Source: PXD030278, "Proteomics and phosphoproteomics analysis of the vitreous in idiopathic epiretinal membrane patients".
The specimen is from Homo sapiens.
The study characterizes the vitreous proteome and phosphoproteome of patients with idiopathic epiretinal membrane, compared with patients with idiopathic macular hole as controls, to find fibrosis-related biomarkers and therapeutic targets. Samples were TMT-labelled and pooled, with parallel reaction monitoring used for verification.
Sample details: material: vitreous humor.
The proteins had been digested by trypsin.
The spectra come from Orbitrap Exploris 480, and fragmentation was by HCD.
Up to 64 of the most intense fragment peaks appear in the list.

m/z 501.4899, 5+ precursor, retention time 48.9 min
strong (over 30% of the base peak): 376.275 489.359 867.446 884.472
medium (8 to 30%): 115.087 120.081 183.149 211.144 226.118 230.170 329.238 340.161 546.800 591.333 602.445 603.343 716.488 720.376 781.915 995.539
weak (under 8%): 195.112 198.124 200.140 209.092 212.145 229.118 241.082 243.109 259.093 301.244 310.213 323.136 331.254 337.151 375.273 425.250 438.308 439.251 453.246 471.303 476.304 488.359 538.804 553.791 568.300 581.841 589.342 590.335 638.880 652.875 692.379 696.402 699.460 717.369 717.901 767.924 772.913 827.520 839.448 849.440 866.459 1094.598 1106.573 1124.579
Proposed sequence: VFDEFK(+229.16)PLVEEPQNLIK(+229.16), 0.99
Formula: C112[13C]8H189N23[15N]2O32
Theoretical neutral mass: 2502.4140 Da
Mass error: -0.3 ppm
Explained intensity: 61%
Cleavages seen: 9 of 16
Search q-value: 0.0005
Protein: Albumin (ALB, P02768)
Order not fixed by the main ion series: V1-K6, P12-Q13
Labelled peaks:
  120.08 immonium F
  183.15 int(PL-CO)
  198.12 int(PQ-CO)
  211.14 int(PL)
  226.12 int(PQ)
  229.12 int(VE)
  230.17 cleaved tag
  241.08 int(EE-H2O)
  243.11 int(QN)
  259.09 int(EE)
  310.21 int(PLV)
  340.16 int(PQN)
  376.28 y1
  453.25 int(PQNL)
  471.30 y6 2+
  489.36 y2
  546.80 b7 2+
  568.30 int(PLVEE)
  602.45 y3
  603.34 b8 2+
  652.88 b9 2+
  699.46 y4-NH3
  716.49 y4
  772.91 b11-H2O 2+
  781.92 b11 2+
  827.52 y5-NH3
  995.54 b6